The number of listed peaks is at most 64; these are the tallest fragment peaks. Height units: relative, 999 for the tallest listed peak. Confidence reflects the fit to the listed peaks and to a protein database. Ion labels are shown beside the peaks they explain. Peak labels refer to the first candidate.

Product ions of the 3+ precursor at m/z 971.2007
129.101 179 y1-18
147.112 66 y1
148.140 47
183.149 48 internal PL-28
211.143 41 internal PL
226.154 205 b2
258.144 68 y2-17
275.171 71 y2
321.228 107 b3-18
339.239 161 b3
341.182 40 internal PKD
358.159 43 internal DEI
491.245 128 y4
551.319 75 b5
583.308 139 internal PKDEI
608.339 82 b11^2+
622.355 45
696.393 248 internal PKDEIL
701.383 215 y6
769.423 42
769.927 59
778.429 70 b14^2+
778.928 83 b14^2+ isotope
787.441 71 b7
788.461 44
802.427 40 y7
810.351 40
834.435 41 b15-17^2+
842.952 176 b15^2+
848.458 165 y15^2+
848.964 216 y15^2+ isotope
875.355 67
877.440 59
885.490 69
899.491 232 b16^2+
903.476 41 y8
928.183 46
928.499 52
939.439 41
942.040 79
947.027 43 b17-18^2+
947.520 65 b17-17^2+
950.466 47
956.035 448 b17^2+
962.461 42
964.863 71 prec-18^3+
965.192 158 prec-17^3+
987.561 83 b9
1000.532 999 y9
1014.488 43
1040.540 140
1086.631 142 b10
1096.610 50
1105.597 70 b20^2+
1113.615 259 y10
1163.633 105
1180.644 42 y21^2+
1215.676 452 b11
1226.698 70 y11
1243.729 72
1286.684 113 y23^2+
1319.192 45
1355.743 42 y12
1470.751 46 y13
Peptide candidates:
  KPLPDHVSIVEPKDEILPTTPISEQK isolated at M+1 (confidence 0.90)
Molecular formula: C131H216N32O42
Neutral mass: 2910.580 Da (M+1 peak)

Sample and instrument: The sample was prepared from Homo sapiens. Peptides were produced with trypsin as the protease. The spectra come from Orbitrap Fusion, and fragmentation was by HCD.